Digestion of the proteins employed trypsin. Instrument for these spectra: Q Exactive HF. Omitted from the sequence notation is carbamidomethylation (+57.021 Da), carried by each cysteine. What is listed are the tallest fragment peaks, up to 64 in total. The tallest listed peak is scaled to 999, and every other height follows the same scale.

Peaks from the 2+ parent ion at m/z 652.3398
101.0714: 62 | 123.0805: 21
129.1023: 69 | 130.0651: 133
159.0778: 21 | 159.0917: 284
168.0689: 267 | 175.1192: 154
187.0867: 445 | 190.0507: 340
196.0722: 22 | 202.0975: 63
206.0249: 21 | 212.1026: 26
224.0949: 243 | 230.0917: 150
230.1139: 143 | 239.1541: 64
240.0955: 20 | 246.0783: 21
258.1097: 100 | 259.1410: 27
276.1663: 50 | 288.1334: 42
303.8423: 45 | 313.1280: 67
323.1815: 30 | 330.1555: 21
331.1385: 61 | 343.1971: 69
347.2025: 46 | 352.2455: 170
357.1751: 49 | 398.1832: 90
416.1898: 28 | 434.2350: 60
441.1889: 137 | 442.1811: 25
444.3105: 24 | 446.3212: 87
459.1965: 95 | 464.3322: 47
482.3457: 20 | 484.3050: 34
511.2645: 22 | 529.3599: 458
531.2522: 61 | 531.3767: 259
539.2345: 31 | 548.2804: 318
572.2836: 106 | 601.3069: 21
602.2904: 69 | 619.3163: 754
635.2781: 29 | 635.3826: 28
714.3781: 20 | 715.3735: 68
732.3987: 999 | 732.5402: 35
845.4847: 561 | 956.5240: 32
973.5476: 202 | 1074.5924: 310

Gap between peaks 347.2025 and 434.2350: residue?
Between the peaks lies a gap of 87.0325, matching serine (S), for which the residue mass is 87.0320.

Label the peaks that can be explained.
y1 +R at 175.1192, y2 +T at 276.1663, y3 +A at 347.2025, y4 +S at 434.2350, y5 +N at 548.2804, y6 +A at 619.3163, y7 +L at 732.3987, y8 +L at 845.4847, y9 +Q at 973.5476, y10 +T at 1074.5924, b1 +(carb)-W at 230.0917, b2 +T at 331.1385, b3 +Q at 459.1965, b4 +L at 572.2836, y2-NH3 at 259.1410, y5-NH3 at 531.2522, y6-H2O at 601.3069, y6-NH3 at 602.2904, y7-NH3 at 715.3735, y9-NH3 at 956.5240, b2-H2O at 313.1280, b3-H2O at 441.1889, a1 at 202.0975, internal SA at 159.0778, internal TQ-H2O at 212.1026, internal TQ at 230.1139, internal TQL at 343.1971, Q immonium at 101.0714, W immonium at 159.0917

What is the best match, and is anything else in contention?
  (carb)-WTQLLANSATR, fairly confident

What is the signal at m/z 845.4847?
Ion y8 is the peak at m/z 845.4847: the last 8 residues (LLANSATR), charge 1+.

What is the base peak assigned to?
m/z 732.3987 is identified as y7, representing the last 7 residues (LANSATR), charge 1+.